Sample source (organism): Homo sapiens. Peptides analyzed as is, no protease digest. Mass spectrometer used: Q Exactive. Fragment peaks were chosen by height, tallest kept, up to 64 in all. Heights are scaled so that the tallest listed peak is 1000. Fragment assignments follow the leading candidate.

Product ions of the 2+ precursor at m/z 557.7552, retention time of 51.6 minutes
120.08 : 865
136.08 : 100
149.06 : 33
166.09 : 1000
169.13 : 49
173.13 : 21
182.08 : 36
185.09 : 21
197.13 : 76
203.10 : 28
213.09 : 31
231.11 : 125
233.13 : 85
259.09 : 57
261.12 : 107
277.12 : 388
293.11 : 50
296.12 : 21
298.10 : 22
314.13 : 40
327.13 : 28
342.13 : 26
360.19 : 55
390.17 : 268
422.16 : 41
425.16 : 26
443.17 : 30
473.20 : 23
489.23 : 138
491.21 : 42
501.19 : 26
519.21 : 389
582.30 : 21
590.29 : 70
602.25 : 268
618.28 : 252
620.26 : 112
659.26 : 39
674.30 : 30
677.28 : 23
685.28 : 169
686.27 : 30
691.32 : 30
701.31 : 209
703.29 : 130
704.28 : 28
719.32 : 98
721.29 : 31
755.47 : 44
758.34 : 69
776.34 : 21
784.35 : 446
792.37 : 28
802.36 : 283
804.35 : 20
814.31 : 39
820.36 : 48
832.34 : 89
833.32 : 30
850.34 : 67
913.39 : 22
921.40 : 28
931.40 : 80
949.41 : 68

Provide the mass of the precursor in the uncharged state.
From (m/z − 1.00728) × 2 we get 1113.496 Da.

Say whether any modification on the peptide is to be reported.
No.

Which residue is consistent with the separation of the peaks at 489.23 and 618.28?
Measured gap 129.05 versus residue mass 129.04: a match to glutamate (E).

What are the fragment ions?
y1 +F: 166.09
b2 +VP: 197.13
b3 +Y: 360.19
b4 +E: 489.23
b5 +E: 618.28
b6 +T: 719.32
b8 +TE: 949.41
y2-18: 277.12
b6-18: 701.31
b7-18: 802.36
b8-18: 931.40
a2: 169.13
a5: 590.29
PYE internal: 390.17
YEE internal: 422.16
PYEE internal: 519.21
PYEET internal: 620.26
imm(Y): 136.08

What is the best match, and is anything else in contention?
#1 VPYEETTEF, 99%